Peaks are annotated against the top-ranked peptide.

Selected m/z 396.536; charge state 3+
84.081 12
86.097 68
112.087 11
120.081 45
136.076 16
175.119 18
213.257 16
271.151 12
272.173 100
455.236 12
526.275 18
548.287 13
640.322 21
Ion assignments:
112.087,immonium R-NH3
120.081,immonium F
175.119,y1
271.151,b3
272.173,y2
455.236,b5
526.275,b6
548.287,y4
640.322,b7
ID: GGRPSANFEPR [99%]
Mods: none
Calculated monoisotopic mass: 1186.5843 Da
Bond coverage: 6 of 10
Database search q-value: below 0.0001
Observed mass: 1186.586 Da
Stretches of unproven order: G1-R3, P4-S5, F8-E9

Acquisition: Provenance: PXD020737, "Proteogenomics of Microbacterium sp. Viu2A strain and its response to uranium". Sample origin: Microbacterium sp. Proteins separated briefly by SDS-PAGE, excised as polyacrylamide bands, trypsin-digested; peptides analysed by nanoLC-MS/MS on a Q Exactive HF with a 180-min gradient. Sample details: strain: Viu2A. Proteolysis was carried out with trypsin. The data come from Q Exactive HF.